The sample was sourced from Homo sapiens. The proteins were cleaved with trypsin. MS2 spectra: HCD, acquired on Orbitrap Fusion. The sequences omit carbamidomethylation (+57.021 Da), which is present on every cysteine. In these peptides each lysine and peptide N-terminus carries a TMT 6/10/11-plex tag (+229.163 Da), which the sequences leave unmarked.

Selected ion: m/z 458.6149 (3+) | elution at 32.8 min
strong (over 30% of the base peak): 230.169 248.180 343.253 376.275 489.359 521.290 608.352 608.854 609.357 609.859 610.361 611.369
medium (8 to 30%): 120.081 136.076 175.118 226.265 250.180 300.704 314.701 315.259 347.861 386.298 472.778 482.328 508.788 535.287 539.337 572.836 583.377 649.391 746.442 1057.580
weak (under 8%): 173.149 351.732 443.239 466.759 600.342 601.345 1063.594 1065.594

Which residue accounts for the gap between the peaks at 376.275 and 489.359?
The separation is 113.084, consistent with leucine or isoleucine (L/I) at residue mass 113.084.

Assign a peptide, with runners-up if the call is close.
IREPCLK
Reliability: high

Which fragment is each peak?
230.169 tag ion; 250.180 b2++; 314.701 b3++; 315.259 a1; 343.253 b1; 376.275 y1; 443.239 b5++; 482.328 b2-NH3; 489.359 y2; 611.369 b3-NH3; 649.391 y3; 746.442 y4

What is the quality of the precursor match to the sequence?
From the calculated m/z, 458.6162, an error of -2.7 ppm follows.

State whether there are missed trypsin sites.
1 found, after R2.

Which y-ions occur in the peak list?
y1, y2, y3 and y4.

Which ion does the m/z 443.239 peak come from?
The annotation at m/z 443.239 is b5++, which stands for the first 5 residues (IREPC), charge 2+.